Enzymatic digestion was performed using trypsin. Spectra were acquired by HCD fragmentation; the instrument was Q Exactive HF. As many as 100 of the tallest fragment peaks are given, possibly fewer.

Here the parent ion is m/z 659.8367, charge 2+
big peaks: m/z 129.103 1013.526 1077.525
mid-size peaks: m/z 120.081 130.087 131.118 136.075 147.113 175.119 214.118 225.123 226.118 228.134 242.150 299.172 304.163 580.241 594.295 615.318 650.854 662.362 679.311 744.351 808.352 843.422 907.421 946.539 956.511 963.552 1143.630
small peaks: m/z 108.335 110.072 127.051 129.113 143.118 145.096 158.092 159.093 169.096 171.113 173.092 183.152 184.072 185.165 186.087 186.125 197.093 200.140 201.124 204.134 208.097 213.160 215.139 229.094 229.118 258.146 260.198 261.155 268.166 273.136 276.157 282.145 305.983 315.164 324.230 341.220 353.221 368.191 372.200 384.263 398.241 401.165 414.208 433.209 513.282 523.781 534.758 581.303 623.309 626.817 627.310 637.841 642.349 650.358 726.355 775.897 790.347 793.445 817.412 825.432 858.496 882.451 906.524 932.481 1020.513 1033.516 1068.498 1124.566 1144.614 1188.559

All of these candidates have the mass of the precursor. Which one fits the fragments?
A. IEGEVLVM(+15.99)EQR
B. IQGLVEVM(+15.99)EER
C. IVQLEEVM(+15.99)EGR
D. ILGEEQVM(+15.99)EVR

The answer is B. Matches among the b and y ions: 1 for A, 11 for B, 3 for C and 1 for D.

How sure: 0.99
Peak assignments: immonium R (129.11) | y1-NH3 (158.09) | y1 (175.12) | b2-NH3 (225.12) | b2 (242.15) | b3-NH3 (282.15) | b3 (299.17) | y2 (304.16) | int QGLV (398.24) | y3 (433.21) | y4 (580.24) | y10-H2O++ (594.30) | y5 (679.31) | y6-CH4SO (744.35) | y6-H2O (790.35) | y6 (808.35) | y7-CH4SO (843.42) | y7 (907.42) | y8-CH4SO (956.51) | y9-CH4SO (1013.53) | y8 (1020.51) | y9 (1077.53) | y10-NH3 (1188.56)